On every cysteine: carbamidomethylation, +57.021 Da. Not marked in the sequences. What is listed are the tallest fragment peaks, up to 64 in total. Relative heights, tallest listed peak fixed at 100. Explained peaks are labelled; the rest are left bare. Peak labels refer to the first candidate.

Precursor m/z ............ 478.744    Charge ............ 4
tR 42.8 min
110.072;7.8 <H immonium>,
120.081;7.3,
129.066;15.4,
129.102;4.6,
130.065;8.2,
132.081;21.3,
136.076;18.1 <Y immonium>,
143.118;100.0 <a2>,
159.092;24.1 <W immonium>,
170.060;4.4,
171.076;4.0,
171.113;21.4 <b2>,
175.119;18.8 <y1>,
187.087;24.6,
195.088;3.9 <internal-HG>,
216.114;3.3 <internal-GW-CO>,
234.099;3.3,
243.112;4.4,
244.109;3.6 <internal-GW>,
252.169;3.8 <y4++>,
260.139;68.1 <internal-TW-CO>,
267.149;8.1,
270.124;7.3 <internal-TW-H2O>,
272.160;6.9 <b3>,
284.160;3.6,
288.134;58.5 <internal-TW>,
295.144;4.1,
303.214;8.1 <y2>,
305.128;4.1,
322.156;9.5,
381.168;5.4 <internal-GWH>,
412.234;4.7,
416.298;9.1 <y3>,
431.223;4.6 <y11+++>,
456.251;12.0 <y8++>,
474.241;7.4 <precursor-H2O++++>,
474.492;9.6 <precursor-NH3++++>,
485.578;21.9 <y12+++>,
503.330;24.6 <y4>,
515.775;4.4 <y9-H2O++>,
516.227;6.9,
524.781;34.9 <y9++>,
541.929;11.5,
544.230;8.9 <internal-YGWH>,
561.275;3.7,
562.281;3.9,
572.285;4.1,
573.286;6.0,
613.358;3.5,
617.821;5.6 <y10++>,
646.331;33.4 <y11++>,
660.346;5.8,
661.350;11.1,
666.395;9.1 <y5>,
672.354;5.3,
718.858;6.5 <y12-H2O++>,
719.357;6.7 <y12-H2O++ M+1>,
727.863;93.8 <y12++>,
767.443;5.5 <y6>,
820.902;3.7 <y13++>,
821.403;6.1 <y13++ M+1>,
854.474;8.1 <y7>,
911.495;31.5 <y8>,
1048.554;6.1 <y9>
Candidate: GITWYGWHGSTYSLKR
Posterior probability: 99%
Modifications: none | Formula: C90H126N24O23 | Bond coverage: 14 of 15 | Source protein: Angiopoietin-related protein 7 (ANGPTL7, O43827) | Location: 319-334 | Observed mass: 1910.947 Da | Residues the ladder does not order: G1-I2

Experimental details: The biological source of the sample is Homo sapiens. The peptide ions were fragmented by HCD.